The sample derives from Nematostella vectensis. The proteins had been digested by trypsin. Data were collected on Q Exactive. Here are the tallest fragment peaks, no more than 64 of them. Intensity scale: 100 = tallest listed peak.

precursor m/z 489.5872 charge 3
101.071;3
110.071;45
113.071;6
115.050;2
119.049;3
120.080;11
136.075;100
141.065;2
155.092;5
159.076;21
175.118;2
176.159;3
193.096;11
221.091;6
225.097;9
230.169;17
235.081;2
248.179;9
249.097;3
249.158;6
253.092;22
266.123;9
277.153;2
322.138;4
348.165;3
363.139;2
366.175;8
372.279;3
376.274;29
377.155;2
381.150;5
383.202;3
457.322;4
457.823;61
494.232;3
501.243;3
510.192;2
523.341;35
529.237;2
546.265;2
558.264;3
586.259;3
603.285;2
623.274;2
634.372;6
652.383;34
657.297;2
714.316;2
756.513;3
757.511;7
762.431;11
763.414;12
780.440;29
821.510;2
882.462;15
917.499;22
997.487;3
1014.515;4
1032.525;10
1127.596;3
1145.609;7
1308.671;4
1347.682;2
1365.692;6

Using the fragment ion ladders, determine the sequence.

The precursor ion at m/z 489.5872 carries charge 3+, so its neutral mass is 1465.740 Da.

Stepping through the y ions from the C-terminus, beginning from water plus a proton (19.018):
y1 376.274: +357.256 = K(+229.16)
y2 523.341: +147.067 = F
y3 652.383: +129.042 = E
y4 780.440: +128.057 = Q
y5 917.499: +137.059 = H
y6 1032.525: +115.026 = D
y7 1145.609: +113.084 = L/I
y8 1308.671: +163.062 = Y
y9 1365.692: +57.021 = G
Last y -> MH+ (whole peptide): 101.06 = T

b ions in order from the N-terminus, measured from a proton (1.007):
b2 159.076: +158.069 = possibly A + S, or G + T (order not shown)
b3 322.138: +163.062 = Y

The peptide assignment is TGYLDHQEFK[+229.1629], for which the calculated mass is 1465.740 Da. These steps cannot tell L from I.

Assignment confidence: confident, 99%
Fragment annotation:
- y1, 376.27
- y2, 523.34
- y3, 652.38
- y4, 780.44
- y5, 917.50
- y6, 1032.53
- y7, 1145.61
- y8, 1308.67
- y9, 1365.69
- b2, 159.08
- b3, 322.14
- y3-H2O, 634.37
- y4-H2O, 762.43
- y4-NH3, 763.41
- y6-H2O, 1014.52
- y7-H2O, 1127.60
- y9-H2O, 1347.68
- b2-H2O, 141.07
- internal GY-CO, 193.10
- internal GY, 221.09
- internal DH-CO, 225.10
- internal YL-CO, 249.16
- internal DH, 253.09
- internal HQ, 266.12
- internal YL, 277.15
- internal LDH, 366.18
- internal DHQ, 381.15
- internal LDHQ, 494.23
- internal DHQE, 510.19
- internal YLDH, 529.24
- immonium Q, 101.07
- immonium H, 110.07
- immonium F, 120.08
- immonium Y, 136.08
- whole tag, 230.17